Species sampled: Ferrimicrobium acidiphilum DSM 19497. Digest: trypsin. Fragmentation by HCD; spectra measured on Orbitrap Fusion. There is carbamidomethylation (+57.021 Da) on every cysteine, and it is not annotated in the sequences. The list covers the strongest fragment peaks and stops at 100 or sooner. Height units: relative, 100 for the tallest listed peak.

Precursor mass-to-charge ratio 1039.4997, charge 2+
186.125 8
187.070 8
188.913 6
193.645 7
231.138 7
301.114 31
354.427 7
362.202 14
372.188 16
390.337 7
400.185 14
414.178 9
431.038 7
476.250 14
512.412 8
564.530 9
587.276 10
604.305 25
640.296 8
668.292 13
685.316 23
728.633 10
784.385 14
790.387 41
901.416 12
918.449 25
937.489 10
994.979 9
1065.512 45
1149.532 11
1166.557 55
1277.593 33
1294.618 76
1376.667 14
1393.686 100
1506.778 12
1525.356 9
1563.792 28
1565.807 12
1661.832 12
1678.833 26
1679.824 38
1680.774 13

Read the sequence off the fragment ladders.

With m/z 1039.4997 and charge 2+, the precursor has a neutral mass of 2076.985 Da.

y ions read from the C-terminal end; the starting point is water plus a proton (19.018):
y(n) 362.202: +343.184 = residues not identified by this step
y(n) 476.250: +114.048 = N
y(n) 604.305: +128.055 = Q
y(n) 790.387: +186.082 = W
y(n) 918.449: +128.062 = Q
y(n) 1065.512: +147.063 = F
y(n) 1166.557: +101.045 = T
y(n) 1294.618: +128.061 = Q
y(n) 1393.686: +99.068 = V
y(n) 1506.778: +113.092 = L/I
y(n) 1563.792: +57.014 = G
y(n) 1678.833: +115.041 = D
Spacing between the final y ion and MH+: 399.16 = residues not identified by this step

The b-ion series, read from the N-terminus, with a start of 1.007 (one proton):
b(n) 187.070: +186.063 = maybe W, or A + D, or E + G; order not shown
b(n) 301.114: +114.044 = N
b(n) 400.185: +99.071 = V
b(n) 685.316: +285.131 = maybe E + R, or V + W; order not shown
b(n) 784.385: +99.069 = V

Together the steps give <gap 186.063>NVDGLVQTFQWQN<gap 343.184>, with each open stretch written as its mass. L = Leu or Ile.

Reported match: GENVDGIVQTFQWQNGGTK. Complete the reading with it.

Gap 186.063 -> GE (186.064)
Gap 343.184 -> GGTK (343.186)
The peptide's calculated mass is 2076.986 Da.

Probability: 99%
Ion assignments: 187.070 [b2], 231.138 [y2-NH3], 301.114 [b3], 362.202 [y4], 372.188 [a4], 400.185 [b4], 476.250 [y5], 587.276 [y6-NH3], 604.305 [y6], 668.292 [b7-NH3], 685.316 [b7], 784.385 [b8], 790.387 [y7], 901.416 [y8-NH3], 918.449 [y8], 1065.512 [y9], 1149.532 [y10-NH3], 1166.557 [y10], 1277.593 [y11-NH3], 1294.618 [y11], 1376.667 [y12-NH3], 1393.686 [y12], 1506.778 [y13], 1563.792 [y14], 1678.833 [y15], 1679.824 [y15 M+1]